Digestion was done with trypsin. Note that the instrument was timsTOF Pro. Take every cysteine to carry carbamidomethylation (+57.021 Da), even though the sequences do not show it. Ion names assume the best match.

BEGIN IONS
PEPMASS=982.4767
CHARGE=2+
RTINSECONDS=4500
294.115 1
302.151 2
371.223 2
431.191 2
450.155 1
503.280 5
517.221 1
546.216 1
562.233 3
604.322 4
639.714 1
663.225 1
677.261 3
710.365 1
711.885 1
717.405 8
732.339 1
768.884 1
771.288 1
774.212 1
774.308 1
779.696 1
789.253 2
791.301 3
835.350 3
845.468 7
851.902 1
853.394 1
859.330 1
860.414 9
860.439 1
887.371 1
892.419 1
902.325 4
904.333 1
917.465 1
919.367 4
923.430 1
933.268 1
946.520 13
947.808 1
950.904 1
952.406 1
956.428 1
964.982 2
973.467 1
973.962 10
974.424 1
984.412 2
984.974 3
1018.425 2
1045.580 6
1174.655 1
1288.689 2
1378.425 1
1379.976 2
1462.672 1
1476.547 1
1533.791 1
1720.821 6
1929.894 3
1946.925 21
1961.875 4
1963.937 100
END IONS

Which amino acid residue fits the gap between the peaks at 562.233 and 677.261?
A gap of 115.028 fits aspartate (D), residue mass 115.027.

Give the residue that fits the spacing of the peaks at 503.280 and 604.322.
Observed difference: 101.042. Matching residue: threonine (T). Residue mass: 101.048.

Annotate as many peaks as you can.
503.280: y4, 604.322: y5, 717.405: y6, 845.468: y7, 946.520: y8, 1045.580: y9, 860.414: y15²⁺, 302.151: b3, 431.191: b4, 562.233: b5, 677.261: b6, 791.301: b7, 919.367: b8, 1018.425: b9, 371.223: y3-H2O, 851.902: y15-NH3²⁺, 902.325: b8-NH3, 973.467: precursor-H2O²⁺, 973.962: precursor-NH3²⁺, 1963.937: precursor

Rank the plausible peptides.
MIGEMDNQVTQLTNELK [firm, 99%]

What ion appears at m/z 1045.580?
The signal at m/z 1045.580 corresponds to y9, namely the last 9 residues (VTQLTNELK), charge 1+.